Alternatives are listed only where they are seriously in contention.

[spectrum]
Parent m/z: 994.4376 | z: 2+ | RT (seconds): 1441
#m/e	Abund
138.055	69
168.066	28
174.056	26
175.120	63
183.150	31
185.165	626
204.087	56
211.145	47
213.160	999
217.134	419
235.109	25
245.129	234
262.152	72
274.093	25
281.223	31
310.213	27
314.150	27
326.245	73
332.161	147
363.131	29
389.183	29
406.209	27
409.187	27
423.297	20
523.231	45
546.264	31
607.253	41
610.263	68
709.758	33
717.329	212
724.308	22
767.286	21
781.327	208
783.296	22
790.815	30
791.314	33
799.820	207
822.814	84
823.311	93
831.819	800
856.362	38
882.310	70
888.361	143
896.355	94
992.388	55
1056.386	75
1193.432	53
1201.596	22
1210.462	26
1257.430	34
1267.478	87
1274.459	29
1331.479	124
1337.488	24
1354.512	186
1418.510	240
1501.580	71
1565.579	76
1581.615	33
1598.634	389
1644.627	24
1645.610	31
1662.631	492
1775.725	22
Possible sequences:
1. VIIPFSGW[Dioxidation]C[Carbamidomethyl]DGNSNM[Oxidation]SR (0.90)
PTMs: dioxidation on W8, carbamidomethylation on C9 and oxidation on M15
Chemical formula: C83H126N24O29S2
Calculated mass: 1986.8564 Da
Bonds covered: 15 of 16
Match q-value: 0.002
Precursor neutral mass: 1986.861 Da
Fragment annotation:
175.120: y1
183.150: int(IP-CO)
185.165: a2
211.145: int(IP)
213.160: b2
217.134: int(PF-CO)
235.109: int(FS)
245.129: int(PF)
262.152: y2
314.150: int(PFS-H2O)
326.245: b3
332.161: int(PFS)
363.131: int(SGW[Dioxidation])
389.183: int(PFSG)
409.187: y3
423.297: b4
523.231: y4
546.264: y5-CH4SO
607.253: int(PFSGW[Dioxidation])
610.263: y5
709.758: y12(2+)
717.329: y7-CH4SO
724.308: y6
767.286: int(PFSGW[Dioxidation]C[Carbamidomethyl])
781.327: y7
783.296: y13(2+)
799.820: y14-CH4SO(2+)
822.814: y14-H2O(2+)
823.311: y14-NH3(2+)
831.819: y14(2+)
856.362: y15-CH4SO(2+)
888.361: y15(2+)
896.355: y8
992.388: y9-CH4SO
1056.386: y9
1210.462: y10-CH4SO
1257.430: y10-NH3
1267.478: y11-CH4SO
1274.459: y10
1331.479: y11
1354.512: y12-CH4SO
1418.510: y12
1501.580: y13-CH4SO
1565.579: y13
1598.634: y14-CH4SO
1644.627: y14-H2O
1645.610: y14-NH3
1662.631: y14
1775.725: y15

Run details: The sample was taken from Homo sapiens. The sample: material: pulmonary fibroblasts; fraction: gel band 7; extract: silver-stained gel band, in-gel tryptic digest. Enzyme used for proteolysis: trypsin. Run on Orbitrap Eclipse, fragmented with HCD.